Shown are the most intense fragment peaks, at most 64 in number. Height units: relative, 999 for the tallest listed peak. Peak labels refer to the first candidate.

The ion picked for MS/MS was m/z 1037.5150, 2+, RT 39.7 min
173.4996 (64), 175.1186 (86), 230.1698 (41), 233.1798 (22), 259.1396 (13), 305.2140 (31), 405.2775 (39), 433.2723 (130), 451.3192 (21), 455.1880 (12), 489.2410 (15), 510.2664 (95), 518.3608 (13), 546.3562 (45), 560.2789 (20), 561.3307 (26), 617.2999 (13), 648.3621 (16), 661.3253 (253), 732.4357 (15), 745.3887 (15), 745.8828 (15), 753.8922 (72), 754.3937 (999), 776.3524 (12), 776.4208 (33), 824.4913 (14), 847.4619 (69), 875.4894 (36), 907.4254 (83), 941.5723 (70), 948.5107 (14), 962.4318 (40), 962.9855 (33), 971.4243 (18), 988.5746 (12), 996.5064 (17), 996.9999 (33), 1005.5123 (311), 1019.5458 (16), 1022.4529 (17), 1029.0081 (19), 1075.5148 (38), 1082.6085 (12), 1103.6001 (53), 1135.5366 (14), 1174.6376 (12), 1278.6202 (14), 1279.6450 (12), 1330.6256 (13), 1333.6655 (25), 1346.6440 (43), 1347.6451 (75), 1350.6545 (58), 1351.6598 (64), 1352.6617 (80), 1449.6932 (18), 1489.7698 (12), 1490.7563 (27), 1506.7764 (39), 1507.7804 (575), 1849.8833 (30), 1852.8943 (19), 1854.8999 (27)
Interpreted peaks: 175.1186 is y1 | 510.2664 is y4 | 971.4243 is y8 | 433.2723 is b1 | 561.3307 is b2 | 648.3621 is b3 | 776.4208 is b4 | 875.4894 is b5 | 988.5746 is b6 | 1103.6001 is b7 | 1174.6376 is b8 | 259.1396 is y2-NH3 | 907.4254 is y8-CH4SO | 1022.4529 is y9-CH4SO | 1135.5366 is y10-CH4SO | 1449.6932 is y13-CH4SO | 405.2775 is a1 | 1005.5123 is prec-CH4SO(2+) | 1029.0081 is prec-NH3(2+) | 305.2140 is whole tag
Best match: (tmtpro)-QQSQVLDAM(ox)QDSFTR
Confidence: 0.90
PTMs: a TMTpro tag on the N-terminus and oxidation on M9; Chemical formula: C80[13C]7H141N23[15N]2O31S; Error: +1.6 ppm; Explained intensity: 25%; Bond coverage: 10 of 14; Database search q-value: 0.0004; Precursor neutral mass: 2073.015 Da; Order not fixed by the main ion series: M9-D11, S12-T14

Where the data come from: This sample is of Rattus norvegicus origin. Conditions of this sample: material: whole brain. Protein cleavage by trypsin. The instrument in this experiment was Orbitrap Fusion; ions were fragmented by HCD.